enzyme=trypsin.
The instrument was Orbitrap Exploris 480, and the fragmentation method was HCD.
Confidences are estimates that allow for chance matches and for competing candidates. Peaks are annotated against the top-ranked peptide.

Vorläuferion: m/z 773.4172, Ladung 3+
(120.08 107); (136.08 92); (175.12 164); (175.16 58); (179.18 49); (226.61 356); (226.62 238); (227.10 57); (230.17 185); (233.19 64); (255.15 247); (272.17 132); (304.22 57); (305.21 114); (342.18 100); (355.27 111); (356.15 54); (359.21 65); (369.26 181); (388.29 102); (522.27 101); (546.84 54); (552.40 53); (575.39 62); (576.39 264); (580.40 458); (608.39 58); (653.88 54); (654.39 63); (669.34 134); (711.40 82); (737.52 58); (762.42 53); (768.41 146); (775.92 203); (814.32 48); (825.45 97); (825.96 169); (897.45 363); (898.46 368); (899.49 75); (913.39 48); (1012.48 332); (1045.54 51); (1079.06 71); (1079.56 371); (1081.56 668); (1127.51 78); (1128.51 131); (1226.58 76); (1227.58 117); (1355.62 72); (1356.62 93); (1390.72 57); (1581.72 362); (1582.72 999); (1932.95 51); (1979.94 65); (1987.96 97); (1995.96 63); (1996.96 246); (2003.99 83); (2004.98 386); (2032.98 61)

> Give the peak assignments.
175.12 y1
272.17 y2
359.21 y3
522.27 y4
669.34 y5
768.41 y6
897.45 y7
1012.48 y8
1127.51 y9
1226.58 y10
1355.62 y11
1581.72 y13
737.52 b1
369.26 b1^2
546.84 b4^2
653.88 b6^2
711.40 b7^2
775.92 b8^2
825.45 b9^2
255.15 y2-NH3
342.18 y3-NH3
356.15 internal PEE
120.08 imm(F)
136.08 imm(Y)
305.21 tag ion
654.39 b6^2 iso1
825.96 b9^2 iso1
898.46 y7 iso1
1356.62 y11 iso1

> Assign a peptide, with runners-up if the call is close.
[+304.2071]-K[+304.2071]PEEVDDEVFYSPR
Reliability: secure

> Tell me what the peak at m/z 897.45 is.
The identity of the m/z 897.45 peak is y7: the last 7 residues (EVFYSPR), charge 1+.

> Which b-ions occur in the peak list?
b1, b4, b6, b7, b8 and b9.